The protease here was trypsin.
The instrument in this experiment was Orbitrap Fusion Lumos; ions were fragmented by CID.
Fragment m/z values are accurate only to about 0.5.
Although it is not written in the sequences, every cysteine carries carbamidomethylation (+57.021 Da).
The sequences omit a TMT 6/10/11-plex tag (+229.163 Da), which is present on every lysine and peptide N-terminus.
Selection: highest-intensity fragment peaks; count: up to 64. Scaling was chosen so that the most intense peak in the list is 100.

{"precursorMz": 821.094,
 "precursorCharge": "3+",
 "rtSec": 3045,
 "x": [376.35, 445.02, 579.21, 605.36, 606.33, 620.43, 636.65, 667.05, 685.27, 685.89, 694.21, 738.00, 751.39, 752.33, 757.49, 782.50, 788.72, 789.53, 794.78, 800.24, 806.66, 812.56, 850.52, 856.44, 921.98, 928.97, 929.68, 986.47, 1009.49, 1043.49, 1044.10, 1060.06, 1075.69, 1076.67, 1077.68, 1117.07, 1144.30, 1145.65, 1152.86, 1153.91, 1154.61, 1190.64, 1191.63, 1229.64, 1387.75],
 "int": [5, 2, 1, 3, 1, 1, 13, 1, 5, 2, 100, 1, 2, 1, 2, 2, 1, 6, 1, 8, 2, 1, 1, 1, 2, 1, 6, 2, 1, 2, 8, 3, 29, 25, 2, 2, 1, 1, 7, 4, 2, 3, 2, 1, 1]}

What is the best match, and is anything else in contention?
* NTCPPKDDPQVMEDK: 99%

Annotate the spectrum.
376.35 [y1]; 605.36 [b3]; 606.33 [b3 isotope]; 636.65 [b7++]; 694.21 [b8++]; 751.39 [y4]; 752.33 [y4 isotope]; 782.50 [b5-NH3]; 1075.69 [y7]; 1076.67 [y7 isotope]; 1190.64 [y8]; 1191.63 [y8 isotope]